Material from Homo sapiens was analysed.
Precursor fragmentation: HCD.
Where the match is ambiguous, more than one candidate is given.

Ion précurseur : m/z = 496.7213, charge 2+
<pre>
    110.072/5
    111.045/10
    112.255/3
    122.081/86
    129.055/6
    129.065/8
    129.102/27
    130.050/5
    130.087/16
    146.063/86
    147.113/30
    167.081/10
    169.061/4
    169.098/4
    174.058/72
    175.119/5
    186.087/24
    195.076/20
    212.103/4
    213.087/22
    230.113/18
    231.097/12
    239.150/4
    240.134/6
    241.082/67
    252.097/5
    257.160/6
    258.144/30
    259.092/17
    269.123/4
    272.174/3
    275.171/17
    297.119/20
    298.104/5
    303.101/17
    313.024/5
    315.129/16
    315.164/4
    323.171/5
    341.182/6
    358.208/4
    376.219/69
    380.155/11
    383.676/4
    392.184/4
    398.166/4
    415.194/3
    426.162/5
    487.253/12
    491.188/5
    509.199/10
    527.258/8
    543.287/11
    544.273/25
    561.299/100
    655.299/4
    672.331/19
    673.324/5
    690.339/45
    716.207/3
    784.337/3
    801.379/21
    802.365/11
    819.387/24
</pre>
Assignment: [+42.0106]-MEEGQTQK (very high)
PTMs: acetylation on the N-terminus
Formula: C39H65N11O17S
Species: Homo sapiens
Fragment annotation:
129.102,y1-H2O+
130.087,y1-NH3+
146.063,a1+
147.113,y1+
174.058,b1+
186.087,GQ internal
212.103,QT-H2O internal
230.113,QT internal
231.097,EE-CO internal
241.082,EE-H2O internal
257.160,y2-H2O+
258.144,y2-NH3+
259.092,EE internal
275.171,y2+
297.119,EGQ-H2O internal
303.101,b2+
315.129,EGQ internal
358.208,y3-H2O+
376.219,y3+
415.194,GQTQ internal
487.253,y4-NH3+
543.287,y5-H2O+
544.273,y5-NH3+
561.299,y5+
672.331,y6-H2O+
690.339,y6+
801.379,y7-H2O+
802.365,y7-NH3+
819.387,y7+